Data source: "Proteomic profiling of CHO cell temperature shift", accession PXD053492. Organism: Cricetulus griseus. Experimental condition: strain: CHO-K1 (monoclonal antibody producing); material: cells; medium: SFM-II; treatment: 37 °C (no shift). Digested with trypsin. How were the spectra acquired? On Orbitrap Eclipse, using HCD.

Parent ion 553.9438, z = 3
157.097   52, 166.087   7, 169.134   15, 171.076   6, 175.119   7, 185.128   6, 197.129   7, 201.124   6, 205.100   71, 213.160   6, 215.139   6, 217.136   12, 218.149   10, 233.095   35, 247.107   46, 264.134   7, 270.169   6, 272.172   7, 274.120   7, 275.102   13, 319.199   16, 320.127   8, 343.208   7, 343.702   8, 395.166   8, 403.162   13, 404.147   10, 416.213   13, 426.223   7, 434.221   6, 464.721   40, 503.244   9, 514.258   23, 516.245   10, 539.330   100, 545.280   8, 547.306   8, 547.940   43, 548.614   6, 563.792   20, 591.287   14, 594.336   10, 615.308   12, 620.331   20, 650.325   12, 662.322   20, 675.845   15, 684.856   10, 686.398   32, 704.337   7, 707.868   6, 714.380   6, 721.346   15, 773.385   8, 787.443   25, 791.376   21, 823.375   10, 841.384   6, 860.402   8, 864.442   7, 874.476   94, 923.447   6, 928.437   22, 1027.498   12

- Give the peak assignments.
  y(2) +AK = 218.149, y(3) +T = 319.199, y(4) +D = 434.221, y(5) +I = 547.306, y(7) +ED = 791.376, y(8) +H = 928.437, y(8) 2+ = 464.721, y(9) +V = 1027.498, y(9) 2+ = 514.258, y(10) 2+ +V = 563.792, y(11) 2+ +L = 620.331, y(12) 2+ +E = 684.856, y(2)-NH3 = 201.124, y(4)-H2O = 416.213, y(12)-H2O 2+ = 675.845, b(2)-H2O = 274.120, b(2)-NH3 = 275.102, b(3)-H2O = 403.162, b(3)-NH3 = 404.147, b(4)-H2O = 516.245, b(5)-H2O = 615.308, b(6)-H2O = 714.380, b(7)-H2O 2+ = 426.223, b(11)-H2O 2+ = 662.322, a(2) = 264.134, precursor-H2O 3+ = 547.940

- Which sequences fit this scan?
  QYELVVHEDIDTAK, probability 0.99

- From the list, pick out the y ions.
  y2, y3, y4, y5, y7, y8, y9, y10, y11 and y12.

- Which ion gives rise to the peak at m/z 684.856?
  m/z 684.856 is y(12) 2+: the last 12 residues (ELVVHEDIDTAK), charge 2+.

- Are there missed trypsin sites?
  Missed sites: 0.